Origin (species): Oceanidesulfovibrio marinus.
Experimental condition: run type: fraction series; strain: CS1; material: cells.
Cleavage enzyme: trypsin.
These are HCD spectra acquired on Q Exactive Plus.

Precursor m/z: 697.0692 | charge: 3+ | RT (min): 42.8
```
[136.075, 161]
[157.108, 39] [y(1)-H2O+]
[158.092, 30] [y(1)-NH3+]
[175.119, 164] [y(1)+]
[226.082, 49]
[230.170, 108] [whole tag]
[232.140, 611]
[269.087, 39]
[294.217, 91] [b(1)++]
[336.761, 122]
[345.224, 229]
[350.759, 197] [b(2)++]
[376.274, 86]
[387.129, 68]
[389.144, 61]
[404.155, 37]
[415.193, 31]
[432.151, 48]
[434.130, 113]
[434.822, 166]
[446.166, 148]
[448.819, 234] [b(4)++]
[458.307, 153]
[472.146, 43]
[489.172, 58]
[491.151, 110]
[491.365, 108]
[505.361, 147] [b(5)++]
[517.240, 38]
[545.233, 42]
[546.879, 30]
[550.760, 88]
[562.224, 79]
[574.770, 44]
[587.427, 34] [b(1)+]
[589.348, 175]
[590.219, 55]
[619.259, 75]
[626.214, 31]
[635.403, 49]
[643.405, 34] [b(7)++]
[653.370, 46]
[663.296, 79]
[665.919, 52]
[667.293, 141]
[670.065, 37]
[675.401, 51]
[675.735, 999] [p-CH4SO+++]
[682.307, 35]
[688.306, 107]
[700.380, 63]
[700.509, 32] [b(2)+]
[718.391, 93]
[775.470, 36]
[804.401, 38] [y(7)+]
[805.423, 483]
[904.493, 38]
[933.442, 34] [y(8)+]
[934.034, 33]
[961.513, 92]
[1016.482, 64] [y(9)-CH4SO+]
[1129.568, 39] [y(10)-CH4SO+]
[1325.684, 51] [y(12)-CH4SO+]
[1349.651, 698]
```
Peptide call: [TMT6plex]-K[TMT6plex]IPVIM[Oxidation]EAQEVMAR
Probability: 90%
Other candidates: none in contention
Mods: a TMT 6/10/11-plex tag on the N-terminus, a TMT 6/10/11-plex tag on K1 and oxidation on M6
Chemical formula: C86[13C]8H163N21[15N]2O25S2
Calculated mass: 2088.1841 Da
Precursor mass error: +0.8 ppm
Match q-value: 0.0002
Protein match: Small ribosomal subunit protein uS4 (rpsD, A0A6P1ZCP6)
Location: 153-166
Species: Oceanidesulfovibrio marinus
Observed mass: 2088.186 Da
Order not shown by the fragments: P3-V4, A8-A13